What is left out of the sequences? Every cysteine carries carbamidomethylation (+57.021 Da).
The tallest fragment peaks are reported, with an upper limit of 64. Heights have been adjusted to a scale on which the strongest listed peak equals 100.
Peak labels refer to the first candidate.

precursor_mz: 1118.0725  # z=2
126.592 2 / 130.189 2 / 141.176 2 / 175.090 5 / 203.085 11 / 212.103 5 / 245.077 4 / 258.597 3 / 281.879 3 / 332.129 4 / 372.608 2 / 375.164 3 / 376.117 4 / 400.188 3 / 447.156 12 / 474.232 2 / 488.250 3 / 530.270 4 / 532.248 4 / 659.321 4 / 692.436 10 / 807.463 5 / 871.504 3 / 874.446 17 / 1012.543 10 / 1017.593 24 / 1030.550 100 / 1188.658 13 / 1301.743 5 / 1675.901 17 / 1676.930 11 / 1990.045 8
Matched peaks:
175.09 → a2
203.09 → b2
332.13 → b3
375.16 → internal-PNY
376.12 → internal-MED
447.16 → b4
488.25 → internal-IPNY
692.44 → y6
807.46 → y7
1017.59 → y9
1188.66 → y11
1301.74 → y12
1675.90 → y15
Candidates, best first:
#1 AMEDIPNYLGNPIN(deam)AFTLIK (fairly confident, 90%)
Modifications: deamidation on N14
Monoisotopic mass: 2234.1293 Da
Precursor mass error: +0.5 ppm
Share of listed intensity explained: 38%
Stretches of unproven order: A1-M2, P6-Y8, G10-N11, P12-I13, A15-K20

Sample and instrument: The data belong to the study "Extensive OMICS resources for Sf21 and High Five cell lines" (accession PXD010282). Species in the dataset: Spodoptera frugiperda and Trichoplusia ni. Recorded for this sample: strain: High Five; material: cells; extract: tryptic peptides, high pH reversed-phase prefractionated; method: MaxQuant Andromeda peak list, HCD FTMS. Proteins were cut into peptides with trypsin. Fragment m/z values are singly charged equivalents where a charge could be assigned, and as recorded otherwise.